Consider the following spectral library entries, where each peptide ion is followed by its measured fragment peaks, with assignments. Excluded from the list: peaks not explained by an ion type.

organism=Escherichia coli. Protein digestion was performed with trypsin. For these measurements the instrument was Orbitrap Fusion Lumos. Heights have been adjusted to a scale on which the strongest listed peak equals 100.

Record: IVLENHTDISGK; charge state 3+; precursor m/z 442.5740
  129.102  100% "y1-H2O"
  130.086  28% "y1-NH3"
  147.113  40% "y1"
  185.165  77% "a2"
  186.124  16% "y2-H2O"
  204.134  20% "y2"
  213.160  24% "b2"
  291.166  22% "y3"
  404.251  20% "y4"
  436.217  19% "y8^2"
  491.733  12% "y9-H2O^2"
  557.280  26% "y10^2"
  620.325  18% "y6"
  757.384  13% "y7"
  871.426  8% "y8"
  1000.469  9% "y9"
Estimated confidence: 99%

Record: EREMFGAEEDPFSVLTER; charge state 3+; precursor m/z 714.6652
  175.119  19% "y1"
  185.092  4% "DP-CO internal"
  201.087  5% "AE internal"
  213.087  5% "DP internal"
  217.133  27% "PF-CO internal"
  241.082  10% "EE-H2O internal"
  245.128  12% "PF internal"
  259.092  6% "EE internal"
  269.124  6% "b2-NH3"
  286.151  4% "b2"
  304.161  6% "y2"
  314.150  10% "PFS-H2O internal"
  332.160  8% "PFS internal"
  356.109  9% "EED-H2O internal"
  374.119  4% "EED internal"
  388.182  3% "y3-NH3"
  397.186  5% "b3-H2O"
  405.209  21% "y3"
  415.193  4% "b3"
  465.755  5% "y8-H2O^2"
  466.257  5% "y8-H2O^2 13C"
  474.761  21% "y8^2"
  518.241  5% "a4"
  518.293  35% "y4"
  546.234  11% "b4"
  617.360  25% "y5"
  665.306  7% "a5"
  675.292  3% "b5-H2O"
  686.382  4% "y6-H2O"
  693.303  18% "b5"
  704.393  83% "y6"
  722.329  3% "a6"
  732.313  5% "b6-H2O"
  750.324  22% "b6"
  793.366  17% "a7"
  803.348  7% "b7-H2O"
  821.361  39% "b7"
  851.461  41% "y7"
  922.409  9% "a8"
  930.506  5% "y8-H2O"
  932.390  5% "b8-H2O"
  948.515  100% "y8"
  950.403  36% "b8"
  1051.451  8% "a9"
  1063.542  16% "y9"
  1079.447  14% "b9"
  1176.461  15% "b10-H2O"
  1192.584  8% "y10"
  1194.472  77% "b10"
Estimated confidence: 99%

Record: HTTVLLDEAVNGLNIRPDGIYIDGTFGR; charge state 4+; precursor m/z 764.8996
  175.119  7% "y1"
  201.123  7% "TV internal"
  228.134  11% "LN internal"
  229.118  13% "LD internal"
  239.114  11% "b2"
  245.077  20% "DE internal"
  421.219  5% "b4-H2O"
  439.230  11% "b4"
  455.238  7% "b8^2"
  537.278  60% "y5"
  552.314  36% "b5"
  625.822  8% "b12^2"
  652.305  42% "y6"
  665.398  25% "b6"
  733.873  7% "y13^2"
  780.426  37% "b7"
  790.415  9% "y14^2"
  847.436  27% "y15^2"
  903.981  13% "y16^2"
  909.467  31% "b8"
  928.454  12% "y8"
  932.491  46% "y17^2"
  962.493  12% "b9-H2O"
  980.507  46% "b9"
  989.510  100% "y18^2"
  1030.536  8% "y19-NH3^2"
  1039.046  28% "y19^2"
  1066.060  6% "y20-NH3^2"
  1074.562  10% "y20^2"
  1079.570  10% "b10"
  1098.557  18% "y10"
  1310.635  11% "y12"
  1441.744  7% "b27^2"
Estimated confidence: 99%

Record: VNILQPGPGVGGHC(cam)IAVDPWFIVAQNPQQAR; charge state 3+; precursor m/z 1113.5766
  159.091  6% "imm W"
  175.119  9% "y1"
  197.092  9% "b2-NH3"
  199.180  7% "IL-CO internal"
  200.139  8% "NI-CO internal"
  214.118  100% "b2"
  227.175  7% "IL internal"
  228.134  10% "NI internal"
  242.150  12% "LQ internal"
  246.156  5% "y2"
  256.144  7% "PW-CO internal"
  284.139  15% "PW internal"
  299.208  7% "a3"
  327.202  70% "b3"
  341.218  11% "NIL internal"
  355.234  5% "ILQ internal"
  399.166  6% "DPW internal"
  412.292  6% "a4"
  431.208  12% "PWF internal"
  440.287  17% "b4"
  544.291  6% "PWFI internal"
  568.345  12% "b5"
  582.300  11% "y5-NH3"
  599.326  46% "y5"
  696.343  5% "y6-NH3"
  713.368  29% "y6"
  824.396  11% "y7-NH3"
  841.427  29% "y7"
  912.464  69% "y8"
  1011.534  58% "y9"
  1124.614  38% "y10"
  1271.684  29% "y11"
  1386.191  22% "y26^2"
  1386.693  46% "b14"
  1537.791  5% "y13-NH3"
  1554.813  93% "y13"
  1669.848  17% "y14"
  1768.907  7% "y15"
  1839.951  10% "y16"
Estimated confidence: 99%

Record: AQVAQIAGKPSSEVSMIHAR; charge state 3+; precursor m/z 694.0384
  175.119  19% "y1"
  183.076  21% "b2-NH3"
  186.124  16% "GK internal"
  200.103  69% "b2"
  257.161  5% "AGK internal"
  299.171  41% "b3"
  313.187  11% "AQI internal"
  353.182  4% "b4-NH3"
  370.208  11% "b4"
  383.215  7% "y3"
  384.224  6% "AQIA internal"
  412.255  4% "VAQI internal"
  496.298  7% "y4"
  498.267  5% "b5"
  607.304  11% "y11^2"
  611.351  27% "b6"
  671.351  5% "y12^2"
  699.861  8% "y13^2"
  700.363  10% "y13^2 13C"
  714.371  20% "y6"
  735.381  17% "y14^2"
  735.881  18% "y14^2 13C"
  791.921  16% "y15^2"
  813.439  15% "y7"
  846.946  5% "y16-H2O^2"
  847.444  9% "y16-NH3^2"
  855.950  7% "y16^2"
  891.469  25% "y17^2"
  941.005  20% "y18^2"
  1029.513  4% "y9"
  1116.544  6% "y10"
  1213.599  100% "y11"
  1398.713  6% "y13"
  1399.719  7% "y13 13C"
  1469.750  8% "y14"
Estimated confidence: 99%

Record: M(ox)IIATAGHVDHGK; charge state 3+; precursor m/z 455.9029
  129.102  28% "y1-H2O"
  130.086  15% "y1-NH3"
  147.113  15% "y1"
  157.134  18% "IA-CO internal"
  185.128  15% "IA internal"
  186.124  12% "y2-H2O"
  195.088  14% "GH internal"
  204.134  23% "y2"
  233.132  100% "a2"
  253.093  12% "DH internal"
  261.127  20% "b2"
  341.193  42% "y3"
  410.707  22% "y8^2"
  434.570  20% "p-CH4SO^3"
  461.230  26% "y9^2"
  487.744  23% "y10-H2O^2"
  496.749  30% "y10^2"
  553.291  13% "y11^2"
  553.793  15% "y11^2 13C"
  555.289  19% "y5"
  749.369  25% "y7"
  820.406  20% "y8"
  921.453  20% "y9"
Estimated confidence: 99%